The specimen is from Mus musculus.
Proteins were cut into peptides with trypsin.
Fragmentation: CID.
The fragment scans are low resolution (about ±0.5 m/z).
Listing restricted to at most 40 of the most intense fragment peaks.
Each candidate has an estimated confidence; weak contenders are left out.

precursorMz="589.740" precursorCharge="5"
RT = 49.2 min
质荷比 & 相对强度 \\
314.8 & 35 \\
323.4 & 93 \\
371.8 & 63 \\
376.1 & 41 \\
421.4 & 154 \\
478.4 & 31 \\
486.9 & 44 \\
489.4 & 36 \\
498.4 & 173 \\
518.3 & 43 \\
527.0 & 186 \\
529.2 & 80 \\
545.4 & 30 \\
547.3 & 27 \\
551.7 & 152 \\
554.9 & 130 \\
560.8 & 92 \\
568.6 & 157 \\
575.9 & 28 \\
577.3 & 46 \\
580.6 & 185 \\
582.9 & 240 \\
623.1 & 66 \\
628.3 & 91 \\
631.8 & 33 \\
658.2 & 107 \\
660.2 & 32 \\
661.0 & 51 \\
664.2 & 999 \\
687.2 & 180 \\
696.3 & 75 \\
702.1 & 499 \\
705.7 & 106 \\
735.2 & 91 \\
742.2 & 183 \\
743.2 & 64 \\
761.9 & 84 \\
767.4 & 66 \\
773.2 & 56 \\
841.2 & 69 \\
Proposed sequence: (+229.16)-ISVVNVNPTNIRPHSDTPEIRK(+229.16) (very likely)
Molecular formula: C123[13C]8H220N36[15N]2O38; Monoisotopic mass: 2943.6660 Da
Peak annotations:
y1 376.1
y3^2+ 323.4
y15^3+ 664.2
y16^3+ 702.1
y17^3+ 735.2
b3 529.2
b4 628.3
b5 742.2
b6 841.2
b5 M+1 743.2